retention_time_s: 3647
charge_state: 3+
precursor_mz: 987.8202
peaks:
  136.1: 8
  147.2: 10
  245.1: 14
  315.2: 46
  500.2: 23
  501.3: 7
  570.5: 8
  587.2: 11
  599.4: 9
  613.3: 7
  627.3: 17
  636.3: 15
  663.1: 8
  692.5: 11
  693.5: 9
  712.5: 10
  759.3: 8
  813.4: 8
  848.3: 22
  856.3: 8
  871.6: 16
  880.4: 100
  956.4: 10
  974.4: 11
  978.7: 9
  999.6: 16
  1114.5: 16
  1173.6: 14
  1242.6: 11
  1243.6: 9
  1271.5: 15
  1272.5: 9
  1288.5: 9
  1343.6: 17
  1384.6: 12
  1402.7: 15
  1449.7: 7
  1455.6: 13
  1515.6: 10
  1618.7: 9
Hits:
* ENAEGDRTTPSIIAYTQDGETLVGQPAK - 99%
Modified residues: none
Error: +0.8 ppm
Bonds covered: 15 of 27
Neutral mass: 2960.439 Da
Peptide ends: one end was not made by the enzyme
Order taken from the database: E1-D6, R7-T9, P10-I12, G19-E20, G24-Q25, P26-A27
Peak labels:
136.1  Y immonium
147.2  y1
315.2  y3
500.2  y5
599.4  y6
627.3  b12-H2O(2+)
636.3  b12(2+)
712.5  y7
813.4  y8
856.3  b8-NH3
956.4  b9-H2O
974.4  b9
999.6  y10
1114.5  y11
1173.6  y22(2+)
1242.6  y12
1271.5  b12
1272.5  b12 iso1
1343.6  y13
1384.6  b13
1455.6  b14
1618.7  b15

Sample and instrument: Protease: trypsin. Fragmentation by HCD; spectra measured on Orbitrap Fusion. Fragments were measured at unit resolution, so match them within 0.5 m/z.